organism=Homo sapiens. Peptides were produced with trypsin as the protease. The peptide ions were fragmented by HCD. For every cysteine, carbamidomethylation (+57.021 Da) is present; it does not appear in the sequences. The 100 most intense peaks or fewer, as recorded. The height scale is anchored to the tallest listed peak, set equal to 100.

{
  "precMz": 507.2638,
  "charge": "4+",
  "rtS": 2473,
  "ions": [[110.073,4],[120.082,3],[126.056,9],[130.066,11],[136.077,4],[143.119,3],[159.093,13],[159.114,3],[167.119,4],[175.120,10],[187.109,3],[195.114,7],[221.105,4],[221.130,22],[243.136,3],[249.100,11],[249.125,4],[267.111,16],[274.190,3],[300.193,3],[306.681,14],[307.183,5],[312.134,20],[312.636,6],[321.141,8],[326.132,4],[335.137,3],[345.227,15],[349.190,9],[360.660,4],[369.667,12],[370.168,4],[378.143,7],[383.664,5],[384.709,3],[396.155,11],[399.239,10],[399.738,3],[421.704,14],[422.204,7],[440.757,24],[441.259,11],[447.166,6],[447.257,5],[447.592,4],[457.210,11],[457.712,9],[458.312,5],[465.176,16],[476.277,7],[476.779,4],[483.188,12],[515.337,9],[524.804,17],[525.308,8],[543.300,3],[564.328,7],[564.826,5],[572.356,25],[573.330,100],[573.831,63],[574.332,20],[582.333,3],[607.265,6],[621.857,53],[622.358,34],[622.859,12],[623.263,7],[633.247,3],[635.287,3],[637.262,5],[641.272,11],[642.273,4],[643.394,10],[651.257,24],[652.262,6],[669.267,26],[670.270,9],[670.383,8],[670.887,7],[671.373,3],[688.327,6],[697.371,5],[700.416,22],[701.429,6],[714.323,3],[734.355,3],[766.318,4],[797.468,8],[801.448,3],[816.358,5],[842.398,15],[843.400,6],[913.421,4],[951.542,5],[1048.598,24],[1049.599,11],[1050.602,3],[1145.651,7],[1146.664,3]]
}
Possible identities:
  EHESWPPPPATPGAGGLAVR | high
Modified residues: none; Chemical formula: C91H136N26O27; Calculated monoisotopic mass: 2025.0068 Da; Intensity explained: 70%; Bonds covered: 15 of 19; Protein match: N-acetylglucosamine-1-phosphodiester alpha-N-acetylglucosaminidase (NAGPA, Q9UK23); Residues: 60-79; Organism: Homo sapiens; Measured neutral mass: 2025.026 Da
Fragment ions: Imm-H = 110.073 | Imm-W = 159.093 | int(PP-CO) = 167.119 | y1 = 175.120 | int(PP) = 195.114 | b2-H2O = 249.100 | b2 = 267.111 | y2 = 274.190 | b5-H2O(2+) = 326.132 | b5(2+) = 335.137 | y3 = 345.227 | b3-H2O = 378.143 | b6(2+) = 383.664 | b3 = 396.155 | y9(2+) = 399.239 | y9(2+)+i = 399.738 | y10-H2O(2+) = 440.757 | y10-H2O(2+)+i = 441.259 | y4 = 458.312 | b4-H2O = 465.176 | y11-H2O(2+) = 476.277 | y11-H2O(2+)+i = 476.779 | b4 = 483.188 | y5 = 515.337 | y12-H2O(2+) = 524.804 | y12-H2O(2+)+i = 525.308 | y6 = 572.356 | y13-H2O(2+) = 573.330 | y13-H2O(2+)+i = 573.831 | y13-H2O(2+)+2i = 574.332 | y13(2+) = 582.333 | y14-H2O(2+) = 621.857 | y14-H2O(2+)+i = 622.358 | y14-H2O(2+)+2i = 622.859 | a5 = 641.272 | a5+i = 642.273 | y7 = 643.394 | b5-H2O = 651.257 | b5-H2O+i = 652.262 | b5 = 669.267 | b5+i = 670.270 | y15-H2O(2+) = 670.383 | y15-H2O(2+)+i = 670.887 | y8 = 700.416 | b6 = 766.318 | y9 = 797.468 | y11-H2O = 951.542 | y12-H2O = 1048.598 | y12-H2O+i = 1049.599 | y12-H2O+2i = 1050.602 | y13-H2O = 1145.651 | y13-H2O+i = 1146.664